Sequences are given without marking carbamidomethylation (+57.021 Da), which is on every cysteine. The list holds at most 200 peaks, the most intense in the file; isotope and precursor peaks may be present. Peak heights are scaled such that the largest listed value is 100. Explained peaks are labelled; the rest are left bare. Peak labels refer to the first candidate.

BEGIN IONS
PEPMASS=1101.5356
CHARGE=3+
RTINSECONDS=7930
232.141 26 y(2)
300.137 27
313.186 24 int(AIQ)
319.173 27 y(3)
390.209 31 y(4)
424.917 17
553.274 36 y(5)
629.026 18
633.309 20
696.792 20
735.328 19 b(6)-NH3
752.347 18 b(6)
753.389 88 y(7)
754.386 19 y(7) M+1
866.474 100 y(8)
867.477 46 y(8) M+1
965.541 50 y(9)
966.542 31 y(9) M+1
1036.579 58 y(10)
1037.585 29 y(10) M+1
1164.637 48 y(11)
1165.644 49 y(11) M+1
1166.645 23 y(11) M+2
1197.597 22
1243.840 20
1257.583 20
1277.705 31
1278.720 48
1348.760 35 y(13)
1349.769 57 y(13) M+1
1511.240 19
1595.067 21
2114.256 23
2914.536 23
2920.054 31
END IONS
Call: MTQIMFETFTM[Oxidation]PAM[Oxidation]YVAIQAVLSLYASGR (0.65); alternatively MTQIM[Oxidation]FETFTMPAM[Oxidation]YVAIQAVLSLYASGR (0.05); alternatively MTQIM[Oxidation]FETFTM[Oxidation]PAMYVAIQAVLSLYASGR (0.05)

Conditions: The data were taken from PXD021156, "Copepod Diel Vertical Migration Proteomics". Conditions of this sample: organism: Pleuromamma xiphias; material: whole body (single copepod); setting: open ocean, subtropical Atlantic, plankton tow. The peptides result from digestion with trypsin. Mass spectrometer: Q Exactive. Fragmentation method: HCD.